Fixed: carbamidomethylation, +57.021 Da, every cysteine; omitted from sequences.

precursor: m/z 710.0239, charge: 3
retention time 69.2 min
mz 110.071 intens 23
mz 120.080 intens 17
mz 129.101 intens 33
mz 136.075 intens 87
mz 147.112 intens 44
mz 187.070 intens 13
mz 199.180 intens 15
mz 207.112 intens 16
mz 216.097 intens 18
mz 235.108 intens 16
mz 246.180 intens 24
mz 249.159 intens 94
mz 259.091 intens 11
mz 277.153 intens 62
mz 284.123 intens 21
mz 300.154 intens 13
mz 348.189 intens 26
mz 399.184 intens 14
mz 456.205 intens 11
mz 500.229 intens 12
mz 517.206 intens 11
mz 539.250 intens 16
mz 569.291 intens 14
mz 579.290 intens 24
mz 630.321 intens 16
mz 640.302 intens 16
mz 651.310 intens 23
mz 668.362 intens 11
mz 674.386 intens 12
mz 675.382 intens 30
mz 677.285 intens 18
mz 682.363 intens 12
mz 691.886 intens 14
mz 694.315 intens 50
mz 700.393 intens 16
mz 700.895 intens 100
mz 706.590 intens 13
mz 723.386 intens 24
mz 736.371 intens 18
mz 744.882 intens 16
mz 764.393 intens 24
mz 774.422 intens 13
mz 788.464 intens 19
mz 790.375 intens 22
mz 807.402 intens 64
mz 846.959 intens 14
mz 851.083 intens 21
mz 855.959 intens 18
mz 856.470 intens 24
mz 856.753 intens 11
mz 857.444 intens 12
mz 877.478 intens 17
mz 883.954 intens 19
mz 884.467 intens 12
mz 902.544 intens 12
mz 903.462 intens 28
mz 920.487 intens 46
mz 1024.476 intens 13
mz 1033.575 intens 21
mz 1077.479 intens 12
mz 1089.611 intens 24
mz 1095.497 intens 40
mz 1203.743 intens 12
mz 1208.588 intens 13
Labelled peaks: y1 147.112, y4 579.290, y5 694.315, y6 807.402, y7 920.487, y8 1033.575, y13(2+) 744.882, b2 277.153, b3 348.189, b5 640.302, b9 1024.476, b10 1095.497, b11 1208.588, y1-H2O 129.101, y5-CH4SO 630.321, y5-NH3 677.285, y7-NH3 903.462, y13-NH3(2+) 736.371, b7-H2O 790.375, b10-H2O 1077.479, a2 249.159, int AD 187.070, int YA-CO 207.112, int YA 235.108, int PAD 284.123, int PADTA 456.205, int PADTAL 569.291, imm Y 136.075
Assignment: LYAYEPADTALLLDNM[Oxidation]K[Carbamyl]K (confidence 90%)
Elemental formula: C95H150N22O31S; Theoretical neutral mass: 2127.0558 Da; Intensity explained: 56%; Cleavages seen: 10 of 17; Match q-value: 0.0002; From protein: Anterior gradient protein 2 homolog (AGR2, O95994); Residues: 149-166; Observed mass: 2127.050 Da

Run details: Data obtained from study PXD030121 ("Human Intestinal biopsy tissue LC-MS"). Organism(s): Homo sapiens. Sample conditions: material: colon biopsy tissue; clinical group: severe ulcerative colitis; treatment: none (no infliximab history). enzyme=trypsin. MS2 spectra: HCD, acquired on Orbitrap Exploris 480.